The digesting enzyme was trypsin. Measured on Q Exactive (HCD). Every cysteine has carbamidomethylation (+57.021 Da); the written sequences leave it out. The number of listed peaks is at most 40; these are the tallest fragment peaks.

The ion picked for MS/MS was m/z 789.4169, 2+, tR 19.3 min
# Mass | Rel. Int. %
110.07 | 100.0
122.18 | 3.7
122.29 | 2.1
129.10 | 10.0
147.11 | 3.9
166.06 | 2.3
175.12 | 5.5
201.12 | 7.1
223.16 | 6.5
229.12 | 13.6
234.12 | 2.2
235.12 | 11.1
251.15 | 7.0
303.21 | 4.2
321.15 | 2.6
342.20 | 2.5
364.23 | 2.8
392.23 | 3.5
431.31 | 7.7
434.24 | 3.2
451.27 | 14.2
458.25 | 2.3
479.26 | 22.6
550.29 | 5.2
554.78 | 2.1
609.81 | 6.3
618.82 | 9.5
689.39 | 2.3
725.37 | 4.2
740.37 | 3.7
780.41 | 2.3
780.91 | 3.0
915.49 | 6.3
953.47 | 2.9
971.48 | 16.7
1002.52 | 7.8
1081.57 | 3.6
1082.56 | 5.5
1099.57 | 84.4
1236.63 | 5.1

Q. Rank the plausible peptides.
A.
- DLLHPSPEEEKRK, probability 99%

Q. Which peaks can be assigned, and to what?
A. 110.07 = imm(H), 129.10 = y1-H2O, 147.11 = y1, 201.12 = a2, 223.16 = internal LH-CO, 229.12 = b2, 235.12 = internal HP, 251.15 = internal LH, 303.21 = y2, 342.20 = b3, 364.23 = internal LLH, 431.31 = y3, 451.27 = a4, 458.25 = y7^2, 479.26 = b4, 550.29 = y9^2, 609.81 = y10-H2O^2, 618.82 = y10^2, 689.39 = y5, 780.41 = precursor-H2O^2, 780.91 = precursor-NH3^2, 915.49 = y7, 1002.52 = y8, 1081.57 = y9-H2O, 1099.57 = y9, 1236.63 = y10

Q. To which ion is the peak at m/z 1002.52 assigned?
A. At m/z 1002.52 the ion is y8, which denotes the last 8 residues (SPEEEKRK), charge 1+.

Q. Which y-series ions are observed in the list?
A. y1, y2, y3, y5, y7, y8, y9 and y10.

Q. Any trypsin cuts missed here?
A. Count: 2. Location: after K11 and R12.